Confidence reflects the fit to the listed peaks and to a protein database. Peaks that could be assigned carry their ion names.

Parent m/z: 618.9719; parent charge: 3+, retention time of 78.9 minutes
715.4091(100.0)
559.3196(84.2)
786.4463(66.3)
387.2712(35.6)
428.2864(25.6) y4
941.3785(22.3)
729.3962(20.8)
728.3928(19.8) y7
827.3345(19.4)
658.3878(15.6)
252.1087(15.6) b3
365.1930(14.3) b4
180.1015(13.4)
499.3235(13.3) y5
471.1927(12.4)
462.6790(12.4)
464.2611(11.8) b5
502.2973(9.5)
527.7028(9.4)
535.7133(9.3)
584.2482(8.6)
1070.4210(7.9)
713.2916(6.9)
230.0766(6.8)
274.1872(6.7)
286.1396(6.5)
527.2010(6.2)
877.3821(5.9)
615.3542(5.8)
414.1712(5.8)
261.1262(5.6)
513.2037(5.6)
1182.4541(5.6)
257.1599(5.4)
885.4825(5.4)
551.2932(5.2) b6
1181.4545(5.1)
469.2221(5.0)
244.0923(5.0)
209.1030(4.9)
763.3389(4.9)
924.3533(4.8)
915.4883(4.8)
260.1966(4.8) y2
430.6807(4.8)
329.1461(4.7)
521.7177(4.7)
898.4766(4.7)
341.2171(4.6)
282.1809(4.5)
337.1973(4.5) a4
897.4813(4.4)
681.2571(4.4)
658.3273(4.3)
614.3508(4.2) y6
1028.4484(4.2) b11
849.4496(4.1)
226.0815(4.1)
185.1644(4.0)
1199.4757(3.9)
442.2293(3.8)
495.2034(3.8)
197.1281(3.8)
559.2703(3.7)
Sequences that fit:
#1 GGHIVSM[+15.9949]TGDGVNDAPALK - 99%
PTMs: oxidation on M7; Chemical formula: C77H127N23O28S; Error: -0.2 ppm; Explained intensity: 16%; Protein's organism: Chlorobaculum tepidum; Measured neutral mass: 1853.894 Da
Likely also present: LM[+15.9949]AHDENNEAGVGDLVR [z=3] - 261.1262 [b2]; 274.1872 [y2]; 387.2712 [y3]; 469.2221 [b4]; 502.2973 [y4]; 559.3196 [y5]; 584.2482 [b5]; 658.3878 [y6]; 713.2916 [b6]; 715.4091 [y7]; 786.4463 [y8]; 827.3345 [b7]; 915.4883 [y9]; 941.3785 [b8]; 1070.4210 [b9]

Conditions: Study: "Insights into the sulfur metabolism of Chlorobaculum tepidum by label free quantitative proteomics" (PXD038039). The origin of the sample is Chlorobaculum tepidum TLS. Sample details: material: whole cell lysate; time: 40 hours post incubation. The digestion used trypsin. Fragmentation | HCD.